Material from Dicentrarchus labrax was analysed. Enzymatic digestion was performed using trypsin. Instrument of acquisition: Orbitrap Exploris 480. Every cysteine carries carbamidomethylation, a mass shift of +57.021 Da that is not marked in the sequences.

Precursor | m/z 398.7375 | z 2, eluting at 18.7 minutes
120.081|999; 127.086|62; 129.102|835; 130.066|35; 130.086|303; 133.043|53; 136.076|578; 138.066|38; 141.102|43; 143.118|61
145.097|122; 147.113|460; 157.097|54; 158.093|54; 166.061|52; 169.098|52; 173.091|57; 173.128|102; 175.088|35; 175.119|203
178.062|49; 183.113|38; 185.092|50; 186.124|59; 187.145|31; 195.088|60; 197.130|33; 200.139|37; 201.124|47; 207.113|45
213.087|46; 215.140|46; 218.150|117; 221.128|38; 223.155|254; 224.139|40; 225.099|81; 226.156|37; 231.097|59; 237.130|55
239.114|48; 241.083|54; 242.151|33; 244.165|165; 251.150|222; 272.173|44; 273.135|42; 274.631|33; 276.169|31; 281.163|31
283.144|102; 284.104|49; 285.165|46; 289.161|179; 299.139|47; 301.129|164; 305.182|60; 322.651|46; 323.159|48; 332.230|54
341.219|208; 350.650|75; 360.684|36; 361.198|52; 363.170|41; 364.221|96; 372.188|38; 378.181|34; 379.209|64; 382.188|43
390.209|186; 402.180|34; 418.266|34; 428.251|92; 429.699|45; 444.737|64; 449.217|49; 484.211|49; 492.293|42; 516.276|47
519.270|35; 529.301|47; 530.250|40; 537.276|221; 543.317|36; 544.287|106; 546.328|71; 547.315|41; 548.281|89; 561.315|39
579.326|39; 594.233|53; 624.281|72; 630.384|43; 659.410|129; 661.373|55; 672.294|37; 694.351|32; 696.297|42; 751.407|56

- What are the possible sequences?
  HLQLSAK (99%)

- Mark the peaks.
  129.102 is y_1-18 | 147.113 is y_1 | 130.086 is y_1-17 | 223.155 is a_2 | 251.150 is b_2 | 659.410 is y_6 | 218.150 is y_2 | 546.328 is y_5 | 379.209 is b_3 | 305.182 is y_3 | 361.198 is b_3-18 | 201.124 is y_2-17 | 529.301 is y_5-17 | 492.293 is b_4 | 561.315 is b_5-18 | 579.326 is b_5 | 200.139 is y_2-18 | 418.266 is y_4 | 281.163 is b_5-18^2